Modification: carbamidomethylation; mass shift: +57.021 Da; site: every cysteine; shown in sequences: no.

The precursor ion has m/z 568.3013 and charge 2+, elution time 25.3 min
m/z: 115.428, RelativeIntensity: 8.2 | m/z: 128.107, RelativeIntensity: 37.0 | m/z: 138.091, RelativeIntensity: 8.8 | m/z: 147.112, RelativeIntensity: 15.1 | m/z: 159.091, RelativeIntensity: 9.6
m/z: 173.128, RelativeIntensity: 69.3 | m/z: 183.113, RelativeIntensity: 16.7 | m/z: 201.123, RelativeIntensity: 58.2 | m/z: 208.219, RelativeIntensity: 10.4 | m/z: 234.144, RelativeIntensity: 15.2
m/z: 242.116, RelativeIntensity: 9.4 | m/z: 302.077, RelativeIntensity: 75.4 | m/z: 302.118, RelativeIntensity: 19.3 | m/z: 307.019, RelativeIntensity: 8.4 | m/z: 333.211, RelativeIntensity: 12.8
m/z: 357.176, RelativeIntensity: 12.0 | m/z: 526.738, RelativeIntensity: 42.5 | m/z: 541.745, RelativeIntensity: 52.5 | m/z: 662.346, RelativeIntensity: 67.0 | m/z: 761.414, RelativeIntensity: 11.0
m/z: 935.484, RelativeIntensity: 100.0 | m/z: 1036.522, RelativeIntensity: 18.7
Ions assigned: y1 +K = 147.112, y2 +S = 234.144, y3 +V = 333.211, y6 +SNQ = 662.346, y7 +V = 761.414, y9 +SS = 935.484, y10 +T = 1036.522, b2 +VT = 201.123, b2-H2O = 183.113, b4-H2O = 357.176, a2 = 173.128
Call: VTSSVSNQVSK (very strong)
Calculated mass: 1134.5881 Da | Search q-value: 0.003 | Organism: Liquorilactobacillus hordei | Observed mass: 1134.588 Da | Peptide ends: one end was not made by the enzyme

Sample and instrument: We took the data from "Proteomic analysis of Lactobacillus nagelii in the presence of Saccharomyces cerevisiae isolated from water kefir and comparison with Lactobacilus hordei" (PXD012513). Sample details: organism: Liquorilactobacillus hordei; strain: TMW 1.1822; material: whole culture cells; treatment: none (single culture); time: 10 hour; medium: water kefir medium. Protease: trypsin. Fragmentation was carried out by HCD, with Q Exactive HF as the instrument.